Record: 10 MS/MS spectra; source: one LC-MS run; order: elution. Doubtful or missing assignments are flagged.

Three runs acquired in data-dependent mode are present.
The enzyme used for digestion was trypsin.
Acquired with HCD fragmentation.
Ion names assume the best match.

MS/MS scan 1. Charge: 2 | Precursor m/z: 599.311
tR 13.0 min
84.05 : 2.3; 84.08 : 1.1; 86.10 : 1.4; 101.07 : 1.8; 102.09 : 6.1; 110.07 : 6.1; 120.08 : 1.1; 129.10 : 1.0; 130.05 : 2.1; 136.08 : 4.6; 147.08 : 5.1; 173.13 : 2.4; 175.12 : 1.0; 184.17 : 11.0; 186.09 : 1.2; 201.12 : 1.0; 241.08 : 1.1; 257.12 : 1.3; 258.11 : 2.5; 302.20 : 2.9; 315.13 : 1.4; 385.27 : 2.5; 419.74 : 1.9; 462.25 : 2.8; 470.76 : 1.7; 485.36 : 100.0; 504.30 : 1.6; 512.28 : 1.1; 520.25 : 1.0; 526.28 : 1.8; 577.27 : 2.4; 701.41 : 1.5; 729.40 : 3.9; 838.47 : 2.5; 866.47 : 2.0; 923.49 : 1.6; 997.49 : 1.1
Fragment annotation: {"110.07": "imm. H", "147.08": "y1", "729.40": "b6", "462.25": "b8++", "838.47": "a7", "258.11": "y2-NH3", "173.13": "a2", "84.05": "imm. Q-NH3", "130.05": "y1-NH3", "866.47": "b7", "101.07": "imm. Q", "526.28": "b9++", "504.30": "b4", "923.49": "b8", "701.41": "a6", "315.13": "y3-NH3", "257.12": "y2-H2O", "120.08": "imm. F", "997.49": "y8", "201.12": "b2"}
Leading candidate: VTFRPQHGQQ
Est. probability: 99%

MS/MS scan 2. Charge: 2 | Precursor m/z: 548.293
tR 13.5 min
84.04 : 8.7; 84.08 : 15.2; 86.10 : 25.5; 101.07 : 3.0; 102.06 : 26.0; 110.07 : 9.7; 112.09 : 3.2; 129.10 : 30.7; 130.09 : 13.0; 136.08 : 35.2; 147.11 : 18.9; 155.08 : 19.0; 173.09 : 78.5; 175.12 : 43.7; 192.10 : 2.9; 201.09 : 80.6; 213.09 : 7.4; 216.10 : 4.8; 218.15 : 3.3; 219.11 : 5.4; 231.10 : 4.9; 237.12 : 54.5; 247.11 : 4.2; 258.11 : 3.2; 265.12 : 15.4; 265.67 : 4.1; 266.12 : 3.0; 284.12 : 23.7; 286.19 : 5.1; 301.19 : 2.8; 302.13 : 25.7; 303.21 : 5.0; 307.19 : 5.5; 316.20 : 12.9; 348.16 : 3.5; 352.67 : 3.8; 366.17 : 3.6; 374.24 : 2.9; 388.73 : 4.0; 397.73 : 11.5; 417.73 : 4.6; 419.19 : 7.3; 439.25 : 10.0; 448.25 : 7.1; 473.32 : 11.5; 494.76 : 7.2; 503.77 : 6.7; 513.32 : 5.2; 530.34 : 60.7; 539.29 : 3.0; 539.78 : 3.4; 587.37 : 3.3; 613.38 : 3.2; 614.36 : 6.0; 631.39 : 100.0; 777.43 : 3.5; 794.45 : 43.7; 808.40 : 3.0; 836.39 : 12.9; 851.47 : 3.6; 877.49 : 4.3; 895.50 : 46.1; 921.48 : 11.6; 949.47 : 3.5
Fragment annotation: nothing assigned
Leading candidate: no confident match

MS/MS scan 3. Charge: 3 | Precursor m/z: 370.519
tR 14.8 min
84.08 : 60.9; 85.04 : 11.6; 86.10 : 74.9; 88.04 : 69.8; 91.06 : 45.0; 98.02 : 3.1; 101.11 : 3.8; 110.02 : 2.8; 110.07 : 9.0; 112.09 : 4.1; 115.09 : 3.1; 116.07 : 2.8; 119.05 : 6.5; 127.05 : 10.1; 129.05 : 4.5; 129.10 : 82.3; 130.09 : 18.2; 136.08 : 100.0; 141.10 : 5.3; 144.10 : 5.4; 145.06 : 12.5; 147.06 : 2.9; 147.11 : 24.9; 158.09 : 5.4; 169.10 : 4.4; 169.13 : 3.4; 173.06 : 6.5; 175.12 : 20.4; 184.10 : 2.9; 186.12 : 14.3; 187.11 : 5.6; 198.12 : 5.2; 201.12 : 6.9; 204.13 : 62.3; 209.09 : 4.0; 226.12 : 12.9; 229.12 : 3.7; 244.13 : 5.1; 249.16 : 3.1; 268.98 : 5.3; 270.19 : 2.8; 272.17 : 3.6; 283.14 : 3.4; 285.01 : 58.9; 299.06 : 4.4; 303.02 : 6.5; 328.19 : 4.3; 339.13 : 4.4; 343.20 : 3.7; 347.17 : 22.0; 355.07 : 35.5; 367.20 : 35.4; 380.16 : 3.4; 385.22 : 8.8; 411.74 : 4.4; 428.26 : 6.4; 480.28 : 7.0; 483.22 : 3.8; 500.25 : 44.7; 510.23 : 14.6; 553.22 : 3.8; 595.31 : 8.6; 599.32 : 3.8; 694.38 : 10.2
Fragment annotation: {"136.08": "imm. Y", "129.10": "y1-H2O", "86.10": "imm. L/I", "88.04": "a1", "204.13": "y2", "84.08": "imm. K-NH3", "367.20": "y3", "147.11": "y1", "130.09": "y1-NH3", "186.12": "y2-H2O", "145.06": "a2", "694.38": "y6", "595.31": "y5", "480.28": "y4", "201.12": "internal DL-CO", "173.06": "b2", "187.11": "y2-NH3", "244.13": "internal N[Deamidated]K", "411.74": "y7++", "328.19": "internal VDL", "101.11": "imm. K", "343.20": "internal N[Deamidated]KV", "229.12": "internal DL", "184.10": "y3++"}
Leading candidate: DGN[Deamidated]KVDLYGK
Est. probability: 98%

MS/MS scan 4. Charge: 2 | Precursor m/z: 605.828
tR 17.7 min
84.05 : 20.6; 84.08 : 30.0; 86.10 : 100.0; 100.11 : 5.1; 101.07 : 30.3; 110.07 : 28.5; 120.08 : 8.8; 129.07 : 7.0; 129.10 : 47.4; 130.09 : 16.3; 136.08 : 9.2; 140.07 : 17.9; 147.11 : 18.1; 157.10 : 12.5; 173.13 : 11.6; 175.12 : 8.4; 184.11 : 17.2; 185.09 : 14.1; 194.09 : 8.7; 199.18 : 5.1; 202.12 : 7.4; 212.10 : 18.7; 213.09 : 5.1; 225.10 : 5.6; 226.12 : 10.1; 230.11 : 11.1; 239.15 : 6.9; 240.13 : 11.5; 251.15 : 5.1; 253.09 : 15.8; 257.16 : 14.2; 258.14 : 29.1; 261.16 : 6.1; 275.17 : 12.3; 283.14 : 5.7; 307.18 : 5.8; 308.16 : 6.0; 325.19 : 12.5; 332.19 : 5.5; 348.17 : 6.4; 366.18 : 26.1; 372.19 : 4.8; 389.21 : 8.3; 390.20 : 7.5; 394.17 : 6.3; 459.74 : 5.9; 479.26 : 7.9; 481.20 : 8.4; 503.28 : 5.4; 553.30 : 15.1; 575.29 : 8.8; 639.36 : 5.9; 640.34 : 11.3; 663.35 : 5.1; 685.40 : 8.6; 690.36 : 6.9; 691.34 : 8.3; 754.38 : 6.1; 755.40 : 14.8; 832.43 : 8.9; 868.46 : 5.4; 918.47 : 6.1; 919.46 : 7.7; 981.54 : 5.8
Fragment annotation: {"86.10": "imm. L/I", "129.10": "y1-H2O", "101.07": "a1", "84.08": "imm. K-NH3", "258.14": "y2-NH3", "110.07": "imm. H", "366.18": "internal IDH", "84.05": "imm. Q-NH3", "212.10": "b2-H2O", "147.11": "y1", "130.09": "y1-NH3", "253.09": "internal DH", "553.30": "b5-H2O", "257.16": "y2-H2O", "325.19": "b3-H2O", "275.17": "y2", "640.34": "y5", "230.11": "b2", "481.20": "internal DHLN[Deamidated]", "691.34": "b6-NH3", "479.26": "internal LIDH", "919.46": "b8-NH3", "390.20": "y3", "202.12": "a2", "690.36": "b6-H2O", "918.47": "b8-H2O", "459.74": "b8-H2O++", "981.54": "y8", "225.10": "internal DH-CO", "868.46": "y7", "503.28": "y4", "213.09": "b2-NH3", "251.15": "internal HL", "372.19": "y3-H2O"}
Leading candidate: QTLIDHLN[Deamidated]QK
Est. probability: 95%

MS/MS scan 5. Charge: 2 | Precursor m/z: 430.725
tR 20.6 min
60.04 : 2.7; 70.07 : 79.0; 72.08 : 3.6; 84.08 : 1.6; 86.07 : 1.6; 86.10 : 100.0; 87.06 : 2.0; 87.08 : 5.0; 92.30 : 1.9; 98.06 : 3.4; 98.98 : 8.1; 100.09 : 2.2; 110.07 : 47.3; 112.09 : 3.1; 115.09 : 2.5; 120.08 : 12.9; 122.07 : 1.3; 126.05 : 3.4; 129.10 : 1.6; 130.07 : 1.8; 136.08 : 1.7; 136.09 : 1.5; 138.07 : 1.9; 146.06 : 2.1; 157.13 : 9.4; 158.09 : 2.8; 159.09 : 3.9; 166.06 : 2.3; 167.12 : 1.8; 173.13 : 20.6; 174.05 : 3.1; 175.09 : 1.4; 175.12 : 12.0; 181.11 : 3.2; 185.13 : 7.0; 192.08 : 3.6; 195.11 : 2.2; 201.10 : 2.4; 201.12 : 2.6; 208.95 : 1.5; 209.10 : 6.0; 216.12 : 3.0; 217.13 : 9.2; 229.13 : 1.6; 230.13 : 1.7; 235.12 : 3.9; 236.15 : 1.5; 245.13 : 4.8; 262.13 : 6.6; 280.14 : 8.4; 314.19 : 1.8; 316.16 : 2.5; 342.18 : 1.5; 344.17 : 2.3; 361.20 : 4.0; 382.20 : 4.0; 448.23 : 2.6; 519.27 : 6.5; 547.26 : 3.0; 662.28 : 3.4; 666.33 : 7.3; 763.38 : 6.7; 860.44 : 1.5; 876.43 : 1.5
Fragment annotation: {"70.07": "imm. P", "120.08": "imm. F", "175.12": "y1", "666.33": "y5", "763.38": "y6", "519.27": "y4", "361.20": "y2", "382.20": "y6++", "159.09": "imm. W", "112.09": "imm. R-NH3", "158.09": "y1-NH3", "60.04": "imm. S", "448.23": "y3", "316.16": "internal PFA", "344.17": "y2-NH3", "195.11": "b2", "314.19": "a3", "167.12": "a2", "860.44": "prec", "342.18": "b3"}
Leading candidate: PPFASWR
Est. probability: 90%

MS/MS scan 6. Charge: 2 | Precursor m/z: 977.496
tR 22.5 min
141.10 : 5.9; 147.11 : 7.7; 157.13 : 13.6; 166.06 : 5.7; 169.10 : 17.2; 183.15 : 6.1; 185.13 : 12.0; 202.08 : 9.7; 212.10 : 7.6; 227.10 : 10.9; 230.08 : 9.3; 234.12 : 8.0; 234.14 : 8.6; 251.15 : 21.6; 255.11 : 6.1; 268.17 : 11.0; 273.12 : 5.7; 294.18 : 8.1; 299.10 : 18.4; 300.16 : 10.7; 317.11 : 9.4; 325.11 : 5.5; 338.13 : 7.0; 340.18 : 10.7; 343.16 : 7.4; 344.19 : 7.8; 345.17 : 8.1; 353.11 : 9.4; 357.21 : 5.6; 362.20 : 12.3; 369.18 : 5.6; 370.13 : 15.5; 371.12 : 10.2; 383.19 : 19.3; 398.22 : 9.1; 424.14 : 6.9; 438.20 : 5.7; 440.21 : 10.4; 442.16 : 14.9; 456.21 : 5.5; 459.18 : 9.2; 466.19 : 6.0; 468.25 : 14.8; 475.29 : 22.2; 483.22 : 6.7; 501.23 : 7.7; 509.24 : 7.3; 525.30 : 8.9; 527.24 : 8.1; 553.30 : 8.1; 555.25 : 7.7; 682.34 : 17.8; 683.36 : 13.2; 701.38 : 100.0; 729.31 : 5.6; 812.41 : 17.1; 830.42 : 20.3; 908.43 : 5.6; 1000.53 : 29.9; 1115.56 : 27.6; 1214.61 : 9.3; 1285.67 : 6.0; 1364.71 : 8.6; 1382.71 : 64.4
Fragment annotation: {"701.38": "y6", "1382.71": "y13", "1000.53": "y9", "1115.56": "y10", "475.29": "y4", "830.42": "y7", "383.19": "internal PAVD", "299.10": "internal DNS-H2O", "169.10": "internal AP", "812.41": "y7-H2O", "157.13": "a2", "362.20": "y3", "185.13": "b2", "268.17": "internal PAV", "227.10": "internal EP", "340.18": "internal IEP", "300.16": "b3", "440.21": "internal PAVDG", "202.08": "internal NS", "317.11": "internal DNS", "1214.61": "y11", "230.08": "internal DN", "234.14": "y2", "1364.71": "y13-H2O", "345.17": "y3-NH3", "553.30": "internal PAVDGI", "344.19": "y3-H2O", "501.23": "b5", "147.11": "y1", "343.16": "internal LDN", "483.22": "b5-H2O", "255.11": "internal NSA-H2O", "1285.67": "y12", "141.10": "internal AP-CO", "273.12": "internal NSA"}
Leading candidate: ALDNSAPAVDGIEPELQSK
Est. probability: 98%

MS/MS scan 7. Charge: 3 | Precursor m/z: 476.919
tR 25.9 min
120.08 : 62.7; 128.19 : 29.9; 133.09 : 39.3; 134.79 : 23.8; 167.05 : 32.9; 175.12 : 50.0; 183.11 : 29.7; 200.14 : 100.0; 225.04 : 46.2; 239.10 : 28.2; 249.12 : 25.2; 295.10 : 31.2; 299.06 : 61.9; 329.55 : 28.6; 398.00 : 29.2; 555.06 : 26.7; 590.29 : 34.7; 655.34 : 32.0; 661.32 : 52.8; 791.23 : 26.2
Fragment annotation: {"200.14": "a2", "661.32": "y7", "175.12": "y1", "590.29": "y6", "655.34": "b6"}
Leading candidate: NIAENLLATAGGER
Est. probability: 85%
Other candidates: another sequence or form (prob. 15%)

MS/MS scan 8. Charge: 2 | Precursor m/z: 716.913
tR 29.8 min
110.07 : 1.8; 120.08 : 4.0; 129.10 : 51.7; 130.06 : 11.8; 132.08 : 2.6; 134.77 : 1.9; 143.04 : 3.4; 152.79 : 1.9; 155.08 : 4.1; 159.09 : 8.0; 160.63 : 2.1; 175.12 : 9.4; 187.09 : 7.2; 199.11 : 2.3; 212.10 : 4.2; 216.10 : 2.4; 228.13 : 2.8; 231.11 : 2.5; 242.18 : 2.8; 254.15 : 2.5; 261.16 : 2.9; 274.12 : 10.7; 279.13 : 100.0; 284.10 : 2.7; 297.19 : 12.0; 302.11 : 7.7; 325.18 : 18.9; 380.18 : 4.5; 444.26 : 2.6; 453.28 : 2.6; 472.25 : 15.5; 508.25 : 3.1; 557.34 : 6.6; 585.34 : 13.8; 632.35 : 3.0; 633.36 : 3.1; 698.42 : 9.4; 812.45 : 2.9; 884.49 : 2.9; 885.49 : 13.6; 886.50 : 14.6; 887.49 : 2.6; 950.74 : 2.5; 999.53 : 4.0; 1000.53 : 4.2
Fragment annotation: {"279.13": "y2", "585.34": "internal PGGIFL", "380.18": "y3", "212.10": "internal PGG", "120.08": "imm. F", "228.13": "internal GGI", "242.18": "b2", "453.28": "b5"}
Leading candidate: LKPGGIFLLNTPY
Est. probability: 30%
Other candidates: another sequence or form (prob. 70%)

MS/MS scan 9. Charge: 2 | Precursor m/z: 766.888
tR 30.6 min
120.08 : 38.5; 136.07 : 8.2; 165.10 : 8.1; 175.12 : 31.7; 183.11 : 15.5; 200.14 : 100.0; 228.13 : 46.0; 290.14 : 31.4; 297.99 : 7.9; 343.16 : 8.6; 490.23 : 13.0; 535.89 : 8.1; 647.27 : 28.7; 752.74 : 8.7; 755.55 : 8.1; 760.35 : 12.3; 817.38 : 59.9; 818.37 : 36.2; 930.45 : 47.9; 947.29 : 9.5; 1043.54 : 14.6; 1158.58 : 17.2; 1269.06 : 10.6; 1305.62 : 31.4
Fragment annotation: {"200.14": "a2", "817.38": "y7", "930.45": "y8", "228.13": "b2", "120.08": "imm. F", "175.12": "y1", "290.14": "y2", "1305.62": "y11", "647.27": "y5", "1158.58": "y10", "1043.54": "y9", "490.23": "b4", "760.35": "y6"}
Leading candidate: NLFDIIGINQDDR
Est. probability: 99%

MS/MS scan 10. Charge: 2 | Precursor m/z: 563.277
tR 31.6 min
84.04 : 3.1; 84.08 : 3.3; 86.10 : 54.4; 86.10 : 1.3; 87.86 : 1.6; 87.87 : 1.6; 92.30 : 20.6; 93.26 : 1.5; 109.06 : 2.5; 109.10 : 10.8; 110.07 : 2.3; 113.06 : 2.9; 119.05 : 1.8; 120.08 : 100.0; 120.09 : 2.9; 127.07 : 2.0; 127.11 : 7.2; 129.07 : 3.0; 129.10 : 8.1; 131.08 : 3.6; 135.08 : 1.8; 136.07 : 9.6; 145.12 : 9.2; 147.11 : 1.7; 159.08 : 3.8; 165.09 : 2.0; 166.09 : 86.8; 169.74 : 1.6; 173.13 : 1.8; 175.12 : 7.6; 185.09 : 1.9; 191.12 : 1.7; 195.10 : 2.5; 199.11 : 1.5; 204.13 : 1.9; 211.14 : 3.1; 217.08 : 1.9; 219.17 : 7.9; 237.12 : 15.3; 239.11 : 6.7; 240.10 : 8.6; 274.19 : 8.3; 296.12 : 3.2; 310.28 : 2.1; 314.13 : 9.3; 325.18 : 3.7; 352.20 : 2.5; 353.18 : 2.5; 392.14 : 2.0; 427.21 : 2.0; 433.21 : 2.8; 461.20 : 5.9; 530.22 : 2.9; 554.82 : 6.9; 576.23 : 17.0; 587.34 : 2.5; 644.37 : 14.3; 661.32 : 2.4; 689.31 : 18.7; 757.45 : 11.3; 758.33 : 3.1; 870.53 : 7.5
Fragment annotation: {"120.08": "imm. F", "166.09": "y1", "86.10": "imm. L/I", "689.31": "b6", "576.23": "internal PSEFD", "237.12": "y2", "314.13": "internal PSE", "461.20": "internal PSEF", "159.08": "internal SA", "131.08": "internal SA-CO", "296.12": "internal PSE-H2O", "211.14": "b2", "84.04": "imm. E-H2O", "661.32": "a6", "427.21": "b4", "392.14": "internal EFD", "217.08": "internal SE", "185.09": "internal PS"}
Leading candidate: LPSEFDLSAF
Est. probability: 98%